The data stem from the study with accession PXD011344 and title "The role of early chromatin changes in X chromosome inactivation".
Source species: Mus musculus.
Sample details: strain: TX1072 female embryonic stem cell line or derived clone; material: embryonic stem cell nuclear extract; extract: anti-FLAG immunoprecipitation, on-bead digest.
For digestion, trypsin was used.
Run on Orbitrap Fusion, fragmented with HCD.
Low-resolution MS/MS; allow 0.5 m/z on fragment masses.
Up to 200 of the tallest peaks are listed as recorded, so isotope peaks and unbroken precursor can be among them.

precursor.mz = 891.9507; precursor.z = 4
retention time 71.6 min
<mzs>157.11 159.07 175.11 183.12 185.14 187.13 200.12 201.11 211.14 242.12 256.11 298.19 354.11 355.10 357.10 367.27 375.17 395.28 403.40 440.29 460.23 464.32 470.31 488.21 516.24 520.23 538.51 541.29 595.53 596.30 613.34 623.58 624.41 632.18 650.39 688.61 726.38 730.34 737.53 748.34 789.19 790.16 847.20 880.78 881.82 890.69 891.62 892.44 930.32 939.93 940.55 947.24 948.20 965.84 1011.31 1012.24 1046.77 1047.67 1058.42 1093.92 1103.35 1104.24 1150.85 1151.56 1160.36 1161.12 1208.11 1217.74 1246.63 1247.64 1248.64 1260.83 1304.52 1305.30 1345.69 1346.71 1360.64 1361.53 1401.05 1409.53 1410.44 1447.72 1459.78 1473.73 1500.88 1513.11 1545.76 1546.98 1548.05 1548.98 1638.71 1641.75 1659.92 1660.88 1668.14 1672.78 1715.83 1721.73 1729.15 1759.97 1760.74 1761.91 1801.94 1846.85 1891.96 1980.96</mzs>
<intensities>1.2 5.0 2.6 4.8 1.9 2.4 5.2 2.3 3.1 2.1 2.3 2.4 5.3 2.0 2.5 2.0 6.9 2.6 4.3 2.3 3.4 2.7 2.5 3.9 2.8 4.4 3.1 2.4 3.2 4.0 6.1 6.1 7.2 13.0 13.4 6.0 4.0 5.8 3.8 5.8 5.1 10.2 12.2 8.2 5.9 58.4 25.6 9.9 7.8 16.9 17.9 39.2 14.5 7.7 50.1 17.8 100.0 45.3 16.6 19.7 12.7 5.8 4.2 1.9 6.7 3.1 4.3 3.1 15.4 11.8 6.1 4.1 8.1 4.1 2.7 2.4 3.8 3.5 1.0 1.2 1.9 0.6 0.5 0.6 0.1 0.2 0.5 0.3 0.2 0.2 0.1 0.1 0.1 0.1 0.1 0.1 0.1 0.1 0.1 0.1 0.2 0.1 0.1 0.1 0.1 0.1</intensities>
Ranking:
  SVS[Phospho]PSPLPLSSNNIAQISNGQQLMSQPQLHRR 90%
  SVSPS[Phospho]PLPLSSNNIAQISNGQQLMSQPQLHRR 5%
The fragments leave the site open.
PTMs: phosphorylation on S3; Calculated mass: 3563.7668 Da; Precursor error: +1.9 ppm; Explained intensity: 47%; Cleavages seen: 13 of 31; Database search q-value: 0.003; Source protein: Kinesin-like protein KIF23 (Kif23, E9Q5G3); Organism: Mus musculus; Observed mass: 3563.774 Da; Order not fixed by the main ion series: S1-V2, P4-L7, P8-L9, S11-N12, I17-S18, G20-R31
Fragment assignments (first sequence): 159.07 = a2, 175.11 = y1, 187.13 = b2, 256.11 = b3-H3PO4, 354.11 = b3, 440.29 = b5-H3PO4, 520.23 = b5-H2O, 650.39 = b7-H3PO4, 730.34 = b7-H2O, 748.34 = b7, 790.16 = y13++, 847.20 = y14++, 939.93 = y25+++, 940.55 = b9-H2O, 947.24 = y16++, 1011.31 = y17++, 1046.77 = y18++, 1103.35 = y19++, 1208.11 = y21-H2O++, 1246.63 = b12, 1247.64 = b12 M+1, 1260.83 = y22++, 1304.52 = y23++, 1360.64 = b13, 1361.53 = b13 M+1, 1672.78 = b16